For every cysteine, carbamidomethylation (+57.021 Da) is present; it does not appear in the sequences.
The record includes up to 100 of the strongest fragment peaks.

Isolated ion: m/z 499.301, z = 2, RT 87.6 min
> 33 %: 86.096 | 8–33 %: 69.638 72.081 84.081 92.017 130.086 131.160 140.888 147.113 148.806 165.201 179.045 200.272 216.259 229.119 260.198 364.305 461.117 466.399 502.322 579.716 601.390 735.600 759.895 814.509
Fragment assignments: 86.096 -> L/I immonium, 601.390 -> y5, 229.119 -> b2, 502.322 -> y4, 72.081 -> V immonium
Match: EVAPVPK[+8.0142]IH
Probability correct: 45%
Other possibilities: nothing close
Measured neutral mass: 996.587 Da

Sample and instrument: This one is from Homo sapiens. Sample details: strain: HEK293; material: cells; extract: streptavidin pulldown; silac mix: light naive cells vs heavy SBP-tagged eIF4A1-expressing cells. enzyme=trypsin. Instrument for these spectra: Q Exactive.